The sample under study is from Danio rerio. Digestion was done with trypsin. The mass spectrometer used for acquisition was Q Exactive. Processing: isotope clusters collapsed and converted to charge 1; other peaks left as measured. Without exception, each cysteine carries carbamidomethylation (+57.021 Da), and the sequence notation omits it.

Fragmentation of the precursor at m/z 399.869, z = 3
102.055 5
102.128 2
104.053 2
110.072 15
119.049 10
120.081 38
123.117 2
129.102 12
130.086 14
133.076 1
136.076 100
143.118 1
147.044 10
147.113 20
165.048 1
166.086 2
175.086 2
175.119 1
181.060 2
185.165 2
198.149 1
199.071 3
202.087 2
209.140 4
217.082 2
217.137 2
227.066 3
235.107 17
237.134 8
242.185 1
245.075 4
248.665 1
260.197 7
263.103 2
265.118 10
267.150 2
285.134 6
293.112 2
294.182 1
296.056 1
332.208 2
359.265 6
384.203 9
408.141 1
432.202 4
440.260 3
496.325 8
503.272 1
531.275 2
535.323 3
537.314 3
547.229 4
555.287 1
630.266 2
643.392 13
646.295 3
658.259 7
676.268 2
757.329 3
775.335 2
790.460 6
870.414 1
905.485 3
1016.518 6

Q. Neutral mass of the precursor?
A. 1196.585 Da; that is (m/z − 1.00728) times 3.

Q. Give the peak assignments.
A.
102.055,imm(E)
110.072,imm(H)
120.081,imm(F)
129.102,y1-H2O
130.086,y1-NH3
136.076,imm(Y)
147.113,y1
209.140,int(HV-CO)
217.082,int(ED-CO)
227.066,int(ED-H2O)
235.107,int(DF-CO)
237.134,int(HV)
242.185,y2-H2O
245.075,int(ED)
248.665,y4(2+)
260.197,y2
263.103,int(DF)
265.118,a2
285.134,int(FH)
293.112,b2
359.265,y3
384.203,int(FHV)
408.141,b3
432.202,int(FFH)
496.325,y4
531.275,int(FFHV)
547.229,int(DFFH)
643.392,y5
790.460,y6
905.485,y7
1016.518,y8-H2O

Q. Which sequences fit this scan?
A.
1. YEDFFHVIK	confident, 99%